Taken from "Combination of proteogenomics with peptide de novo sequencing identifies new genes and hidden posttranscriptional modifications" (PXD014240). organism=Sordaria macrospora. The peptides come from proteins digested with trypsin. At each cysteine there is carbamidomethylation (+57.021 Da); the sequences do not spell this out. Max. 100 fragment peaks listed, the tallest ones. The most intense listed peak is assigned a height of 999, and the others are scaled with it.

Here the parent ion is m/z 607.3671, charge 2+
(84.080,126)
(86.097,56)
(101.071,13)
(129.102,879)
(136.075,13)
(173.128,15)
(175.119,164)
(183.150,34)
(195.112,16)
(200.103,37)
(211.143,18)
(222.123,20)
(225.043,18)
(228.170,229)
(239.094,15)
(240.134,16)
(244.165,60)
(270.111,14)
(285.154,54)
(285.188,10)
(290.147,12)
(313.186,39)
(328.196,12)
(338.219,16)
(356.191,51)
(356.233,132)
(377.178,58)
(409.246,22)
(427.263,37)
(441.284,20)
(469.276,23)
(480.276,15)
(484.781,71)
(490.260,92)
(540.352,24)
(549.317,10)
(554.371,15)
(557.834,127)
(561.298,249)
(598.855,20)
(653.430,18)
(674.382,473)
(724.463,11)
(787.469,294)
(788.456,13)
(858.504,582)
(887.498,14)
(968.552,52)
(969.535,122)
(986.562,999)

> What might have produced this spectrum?
  VKQAILALSDR (prob. 0.99)

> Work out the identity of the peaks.
y1 +R (175.119), y2 +D (290.147), y3 +S (377.178), y4 +L (490.260), y5 +A (561.298), y6 +L (674.382), y7 +I (787.469), y8 +A (858.504), y9 +Q (986.562), y10(2+) +K (557.834), b2 +VK (228.170), b3 +Q (356.233), b4 +A (427.263), b5 +I (540.352), b6 +L (653.430), b7 +A (724.463), y9-H2O (968.552), y9-NH3 (969.535), y9-H2O(2+) (484.781), y10-NH3(2+) (549.317), b2-NH3 (211.143), b3-H2O (338.219), parent-NH3(2+) (598.855), int(QA) (200.103), int(QAI) (313.186), int(KQA) (328.196), int(KQAI) (441.284), imm K-NH3 (84.080), imm L/I (86.097), imm Q (101.071)

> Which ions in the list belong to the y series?
y1, y2, y3, y4, y5, y6, y7, y8, y9 and y10.

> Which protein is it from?
cysteine--tRNA ligase (SMACR_03362, A0A8S8ZV43), residues 717 to 727.

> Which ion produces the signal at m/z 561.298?
m/z: 561.298 | Ion: y5 | Description: the last 5 residues (ALSDR), charge 1+